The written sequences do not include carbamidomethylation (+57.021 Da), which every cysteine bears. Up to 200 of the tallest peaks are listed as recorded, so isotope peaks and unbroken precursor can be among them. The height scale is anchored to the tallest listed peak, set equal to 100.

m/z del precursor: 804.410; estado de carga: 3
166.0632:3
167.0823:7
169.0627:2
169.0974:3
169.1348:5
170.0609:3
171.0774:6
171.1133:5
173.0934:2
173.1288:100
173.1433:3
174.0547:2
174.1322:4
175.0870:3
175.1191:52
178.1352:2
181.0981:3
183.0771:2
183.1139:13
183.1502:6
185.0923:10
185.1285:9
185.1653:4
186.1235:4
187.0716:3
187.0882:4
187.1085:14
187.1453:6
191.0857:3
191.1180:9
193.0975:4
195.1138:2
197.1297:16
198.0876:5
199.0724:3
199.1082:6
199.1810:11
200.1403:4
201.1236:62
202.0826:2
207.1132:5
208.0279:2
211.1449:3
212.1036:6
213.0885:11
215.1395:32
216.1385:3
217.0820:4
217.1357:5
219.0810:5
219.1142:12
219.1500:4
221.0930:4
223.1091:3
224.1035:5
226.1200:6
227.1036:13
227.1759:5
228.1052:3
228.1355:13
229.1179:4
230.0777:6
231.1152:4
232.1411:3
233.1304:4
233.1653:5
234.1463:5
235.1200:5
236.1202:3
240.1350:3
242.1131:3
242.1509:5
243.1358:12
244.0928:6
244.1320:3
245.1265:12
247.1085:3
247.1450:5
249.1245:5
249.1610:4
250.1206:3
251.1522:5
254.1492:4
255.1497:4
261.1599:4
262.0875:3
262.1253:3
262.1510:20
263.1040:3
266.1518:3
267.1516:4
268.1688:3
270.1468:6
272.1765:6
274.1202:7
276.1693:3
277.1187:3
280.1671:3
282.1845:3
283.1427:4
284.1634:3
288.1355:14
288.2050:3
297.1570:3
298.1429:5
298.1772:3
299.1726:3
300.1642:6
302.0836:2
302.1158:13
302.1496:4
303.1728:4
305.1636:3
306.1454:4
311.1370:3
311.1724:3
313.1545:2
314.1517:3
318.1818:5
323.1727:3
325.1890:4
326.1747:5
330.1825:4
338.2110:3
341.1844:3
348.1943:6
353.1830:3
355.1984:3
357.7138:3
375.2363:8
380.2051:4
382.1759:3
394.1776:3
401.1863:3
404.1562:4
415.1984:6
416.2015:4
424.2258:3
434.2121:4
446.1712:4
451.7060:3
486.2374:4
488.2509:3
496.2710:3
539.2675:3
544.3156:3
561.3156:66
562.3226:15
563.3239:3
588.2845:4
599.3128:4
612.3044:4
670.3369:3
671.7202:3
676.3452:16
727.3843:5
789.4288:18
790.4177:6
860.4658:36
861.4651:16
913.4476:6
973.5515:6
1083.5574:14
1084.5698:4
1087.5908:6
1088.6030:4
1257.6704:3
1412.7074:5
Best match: TVFASISMVGPSM(ox)NLALDWISR
Confidence: about even, 55%
Not ruled out: TVFASISM(ox)VGPSMNLALDWISR (about even, 40%)
The fragments leave the site open.
From protein: Low-density lipoprotein receptor-related protein 2 (LRP2, P98164)
Protein positions: 1812-1833
Observed mass: 2410.208 Da
Assignments (first sequence):
173.13,a(2)
561.32,y(4)
201.12,b(2)
175.12,y(1)
860.47,y(7)
262.15,y(2)
789.43,y(6)
676.35,y(5)
861.47,y(7) isotope
562.32,y(4) isotope
288.14,internal FAS-H2O
302.12,internal DW
228.14,internal NL
183.11,b(2)-H2O
219.11,internal FA
245.13,y(2)-NH3
185.09,internal PS
191.12,internal FA-CO
185.13,internal LA
375.24,y(3)
274.12,internal DW-CO
167.08,internal PS-H2O
348.19,b(3)
1087.59,y(9)
973.55,y(8)
415.20,internal LDW
318.18,internal VFA
247.15,internal VF
224.10,internal GPS-H2O
219.08,internal SM
254.15,internal VGP
229.12,internal LD
330.18,b(3)-H2O
219.15,internal VF-CO
446.17,internal PSM(ox)N
306.15,internal FAS
200.14,internal NL-CO
174.13,a(2) isotope
231.12,internal MV
486.24,internal ALDW
1088.60,y(9) isotope
299.17,internal NLA
1257.67,y(11)-CH4SO
191.09,internal SM-CO
488.25,b(5)-H2O
563.32,y(4) 2nd isotope
341.18,internal VGPS
262.09,internal M(ox)N
242.11,internal GPS

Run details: The sample under study is from Homo sapiens. Sample details: material: urinary exosomes. The peptides result from digestion with trypsin. Fragmentation | HCD.